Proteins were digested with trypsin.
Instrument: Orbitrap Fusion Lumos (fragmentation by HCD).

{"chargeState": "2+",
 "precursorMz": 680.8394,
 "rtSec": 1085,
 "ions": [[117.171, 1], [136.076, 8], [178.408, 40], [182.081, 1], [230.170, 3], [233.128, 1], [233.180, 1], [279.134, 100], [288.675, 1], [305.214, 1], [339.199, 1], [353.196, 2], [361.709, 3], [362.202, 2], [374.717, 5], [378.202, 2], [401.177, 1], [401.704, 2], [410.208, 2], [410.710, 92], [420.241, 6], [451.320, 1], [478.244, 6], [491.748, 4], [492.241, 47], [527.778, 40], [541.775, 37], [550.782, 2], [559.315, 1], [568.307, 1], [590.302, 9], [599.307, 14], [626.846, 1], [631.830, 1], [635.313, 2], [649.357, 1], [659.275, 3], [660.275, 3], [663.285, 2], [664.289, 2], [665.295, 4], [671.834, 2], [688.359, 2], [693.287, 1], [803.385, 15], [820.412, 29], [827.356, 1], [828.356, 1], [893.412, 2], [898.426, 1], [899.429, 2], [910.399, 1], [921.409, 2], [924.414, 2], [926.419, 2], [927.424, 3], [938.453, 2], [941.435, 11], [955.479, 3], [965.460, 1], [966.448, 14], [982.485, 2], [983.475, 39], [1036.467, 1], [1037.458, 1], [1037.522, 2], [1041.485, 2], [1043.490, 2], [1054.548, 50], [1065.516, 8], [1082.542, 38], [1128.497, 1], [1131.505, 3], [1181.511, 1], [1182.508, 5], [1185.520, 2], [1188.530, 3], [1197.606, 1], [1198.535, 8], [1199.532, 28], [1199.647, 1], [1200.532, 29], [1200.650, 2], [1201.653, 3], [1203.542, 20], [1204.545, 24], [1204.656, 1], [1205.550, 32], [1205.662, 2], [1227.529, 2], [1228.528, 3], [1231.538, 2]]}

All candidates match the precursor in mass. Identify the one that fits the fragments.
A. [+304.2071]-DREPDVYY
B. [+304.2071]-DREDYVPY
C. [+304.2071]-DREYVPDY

Answer B: [+304.2071]-DREDYVPY. Matching the b and y ions to the spectrum gives 4 for A, 12 for B and 4 for C.

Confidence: 95%
Interpreted peaks: 182.081 (y1+); 279.134 (y2+); 378.202 (y3+); 941.435 (y7+); 420.241 (b1+); 820.412 (b4+); 410.710 (b4++); 983.475 (b5+); 492.241 (b5++); 1082.542 (b6+); 541.775 (b6++); 590.302 (b7++); 924.414 (y7-NH3+); 559.315 (b2-NH3+); 688.359 (b3-NH3+); 803.385 (b4-NH3+); 401.704 (b4-H2O++); 965.460 (b5-H2O+); 966.448 (b5-NH3+); 1065.516 (b6-NH3+); 955.479 (a5+); 1054.548 (a6+); 671.834 (precursor-H2O++); 401.177 (int RED); 136.076 (Imm-Y); 305.214 (tag ion)